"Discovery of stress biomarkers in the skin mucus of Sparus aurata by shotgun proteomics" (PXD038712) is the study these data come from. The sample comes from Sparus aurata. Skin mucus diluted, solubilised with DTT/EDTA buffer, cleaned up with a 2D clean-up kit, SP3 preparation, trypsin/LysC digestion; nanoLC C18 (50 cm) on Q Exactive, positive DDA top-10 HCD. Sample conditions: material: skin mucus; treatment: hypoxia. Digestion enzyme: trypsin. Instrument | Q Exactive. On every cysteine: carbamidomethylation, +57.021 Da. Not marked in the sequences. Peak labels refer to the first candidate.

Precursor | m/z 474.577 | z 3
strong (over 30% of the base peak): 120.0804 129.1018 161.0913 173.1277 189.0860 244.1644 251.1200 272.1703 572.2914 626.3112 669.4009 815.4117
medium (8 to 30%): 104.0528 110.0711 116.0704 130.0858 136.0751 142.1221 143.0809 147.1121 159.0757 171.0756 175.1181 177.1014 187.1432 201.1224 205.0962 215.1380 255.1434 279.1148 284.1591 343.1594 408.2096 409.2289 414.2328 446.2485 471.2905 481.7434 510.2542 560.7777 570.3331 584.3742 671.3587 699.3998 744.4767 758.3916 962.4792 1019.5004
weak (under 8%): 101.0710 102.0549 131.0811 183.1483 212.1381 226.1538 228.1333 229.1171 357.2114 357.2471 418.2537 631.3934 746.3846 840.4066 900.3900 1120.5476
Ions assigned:
  175.1181 y1
  272.1703 y2
  409.2289 y3
  572.2914 y4
  671.3587 y5
  758.3916 y6
  815.4117 y7
  408.2096 y7²⁺
  962.4792 y8
  481.7434 y8²⁺
  1019.5004 y9
  510.2542 y9²⁺
  1120.5476 y10
  560.7777 y10²⁺
  189.0860 b2
  255.1434 y2-NH3
  171.0756 b2-H2O
  284.1591 b3-H2O
  161.0913 a2
  131.0811 int. TG-CO
  159.0757 int. TG
  173.1277 int. SI-CO
  177.1014 int. GF-CO
  187.1432 int. IT-CO
  201.1224 int. SI
  205.0962 int. GF
  215.1380 int. IT
  110.0711 immonium H
  120.0804 immonium F
  136.0751 immonium Y
Best match: TSITGFGSVYHPR, 0.99
Mods: none; Theoretical neutral mass: 1420.7099 Da; Explained intensity: 59%; Backbone bonds with an ion: 11 of 12; Source protein: Spermatogenesis-associated serine-rich protein 2-like (spats2, A0A671U430); Location: 351-363; Protein's organism: Sparus aurata; Measured neutral mass: 1420.709 Da
Likely also present: KVEGPDVDINLPK (3+, m/z 475.26): y1 147.1121, y2 244.1644, b3 357.2114, y3 357.2471, b4 414.2328, y4 471.2905, y5 584.3742, b6 626.3112, y6 699.3998, b8 840.4066